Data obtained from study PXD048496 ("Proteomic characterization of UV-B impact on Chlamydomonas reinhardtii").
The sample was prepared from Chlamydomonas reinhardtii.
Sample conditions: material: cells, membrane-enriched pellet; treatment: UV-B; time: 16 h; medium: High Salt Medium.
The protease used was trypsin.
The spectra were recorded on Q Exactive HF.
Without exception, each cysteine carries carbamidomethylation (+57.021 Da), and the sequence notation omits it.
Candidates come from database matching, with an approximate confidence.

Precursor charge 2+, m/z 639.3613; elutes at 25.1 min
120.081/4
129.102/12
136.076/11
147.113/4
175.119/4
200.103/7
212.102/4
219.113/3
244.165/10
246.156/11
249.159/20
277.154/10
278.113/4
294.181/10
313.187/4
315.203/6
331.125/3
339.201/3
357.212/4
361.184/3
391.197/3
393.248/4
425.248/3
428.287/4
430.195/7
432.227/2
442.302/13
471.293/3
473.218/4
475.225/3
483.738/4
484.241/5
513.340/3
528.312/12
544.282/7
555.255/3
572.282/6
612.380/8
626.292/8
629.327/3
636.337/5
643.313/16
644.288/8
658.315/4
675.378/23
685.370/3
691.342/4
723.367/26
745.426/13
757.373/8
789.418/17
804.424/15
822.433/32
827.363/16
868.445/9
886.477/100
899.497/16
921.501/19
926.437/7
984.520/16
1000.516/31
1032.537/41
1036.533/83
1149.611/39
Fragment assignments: 147.113 is y1 +K, 294.181 is y2 +F, 393.248 is y3 +V, 636.337 is y5 +NE, 723.367 is y6 +S, 822.433 is y7 +V, 921.501 is y8 +V, 1036.533 is y9 +D, 1149.611 is y10 +L, 357.212 is b3 +KLD, 129.102 is y1-18, 277.154 is y2-17, 804.424 is y7-18, 339.201 is b3-18, 868.445 is b8-17, 331.125 is internal SNE, 430.195 is internal VSNE, 120.081 is immonium F
Match: KLDVVSNEVFK (confidence 0.99)
Monoisotopic mass: 1276.7027 Da | Error: +4.2 ppm | Share of listed intensity explained: 36% | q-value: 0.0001 | From protein: fructose-bisphosphatase (CHLRE_12g510650v5, A8IKQ0) | Location: 140-150 | Taxon: Chlamydomonas reinhardtii
Likely also present: IYNPNFGGVAPK, 2+, precursor 638.84. Ions: 244.165 is y2, 315.203 is y3, 391.197 is b3, 471.293 is y5, 528.312 is y6, 675.378 is y7, 789.418 is y8, 886.477 is y9, 1000.516 is y10